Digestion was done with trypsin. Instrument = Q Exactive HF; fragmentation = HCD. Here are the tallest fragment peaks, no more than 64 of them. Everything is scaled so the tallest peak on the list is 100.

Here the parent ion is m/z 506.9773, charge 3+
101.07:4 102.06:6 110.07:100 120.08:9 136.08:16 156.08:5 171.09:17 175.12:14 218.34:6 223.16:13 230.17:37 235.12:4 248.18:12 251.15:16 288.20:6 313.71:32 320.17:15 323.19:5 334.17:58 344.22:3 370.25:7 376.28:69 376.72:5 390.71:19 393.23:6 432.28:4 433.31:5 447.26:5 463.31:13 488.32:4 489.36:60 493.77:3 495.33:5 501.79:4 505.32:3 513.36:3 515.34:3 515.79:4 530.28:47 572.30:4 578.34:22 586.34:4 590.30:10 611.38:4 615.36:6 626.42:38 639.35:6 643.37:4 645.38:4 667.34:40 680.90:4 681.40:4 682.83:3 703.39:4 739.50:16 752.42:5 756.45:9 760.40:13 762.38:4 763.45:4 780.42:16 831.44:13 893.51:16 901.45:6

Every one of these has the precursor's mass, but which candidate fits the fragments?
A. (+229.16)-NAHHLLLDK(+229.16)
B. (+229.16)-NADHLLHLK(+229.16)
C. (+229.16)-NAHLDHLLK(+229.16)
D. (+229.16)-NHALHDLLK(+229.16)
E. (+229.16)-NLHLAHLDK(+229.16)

B; (+229.16)-NADHLLHLK(+229.16). b and y ions matched to peaks: 2 for A, 16 for B, 8 for C, 4 for D and 2 for E.

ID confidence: high, 99%
Fragment ions: 110.07 is imm H | 223.16 is HL-CO internal | 230.17 is whole tag | 251.15 is HL internal | 313.71 is y3++ | 334.17 is b4++ | 344.22 is b1+ | 370.25 is y4++ | 376.28 is y1+ | 390.71 is b5++ | 447.26 is b6++ | 489.36 is y2+ | 495.33 is y6++ | 515.79 is b7++ | 530.28 is b3+ | 626.42 is y3+ | 667.34 is b4+ | 739.50 is y4+ | 752.42 is a5+ | 780.42 is b5+ | 893.51 is b6+